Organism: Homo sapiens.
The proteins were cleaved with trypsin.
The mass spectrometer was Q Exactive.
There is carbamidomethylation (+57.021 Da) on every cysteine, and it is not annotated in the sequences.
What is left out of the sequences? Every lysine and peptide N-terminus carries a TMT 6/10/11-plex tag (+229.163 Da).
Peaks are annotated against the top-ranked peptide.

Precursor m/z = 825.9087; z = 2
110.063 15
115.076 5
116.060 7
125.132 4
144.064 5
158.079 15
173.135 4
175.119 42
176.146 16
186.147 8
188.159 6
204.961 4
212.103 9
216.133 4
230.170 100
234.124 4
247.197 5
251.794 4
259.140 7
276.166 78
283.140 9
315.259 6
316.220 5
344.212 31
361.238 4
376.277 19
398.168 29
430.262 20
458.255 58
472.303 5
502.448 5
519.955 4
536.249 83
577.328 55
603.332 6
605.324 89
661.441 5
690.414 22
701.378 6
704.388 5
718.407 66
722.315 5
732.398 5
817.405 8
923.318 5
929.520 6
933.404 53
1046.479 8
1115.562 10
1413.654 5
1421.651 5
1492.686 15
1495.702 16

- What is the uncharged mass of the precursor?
  Applying (m/z − 1.00728) × 2 yields 1649.803 Da.

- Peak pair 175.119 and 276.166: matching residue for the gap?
  Observed 101.047, residue mass 101.048, matched to threonine (T).

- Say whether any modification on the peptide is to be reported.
  No.

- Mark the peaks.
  [(175.119, "y1 +R"), (276.166, "y2 +T"), (536.249, "y4 +ME"), (722.315, "y6 +AD"), (933.404, "y8 +PN"), (344.212, "b1 +N"), (458.255, "b2 +N"), (605.324, "b3 +F"), (718.407, "b4 +L"), (1115.562, "b8"), (259.140, "y2-NH3"), (701.378, "b4-NH3"), (316.220, "a1"), (430.262, "a2"), (577.328, "a3"), (690.414, "a4"), (212.103, "int(PN)"), (283.140, "int(PNA)"), (398.168, "int(PNAD)"), (230.170, "cleaved tag")]

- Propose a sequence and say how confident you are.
    NNFLPNADMETR | 0.99

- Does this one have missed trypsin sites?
  None were missed.

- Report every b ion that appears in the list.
  b1, b2, b3, b4 and b8.

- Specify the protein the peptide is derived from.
  Ubiquitin carboxyl-terminal hydrolase 9X (USP9X, Q93008), residues 1133 to 1144.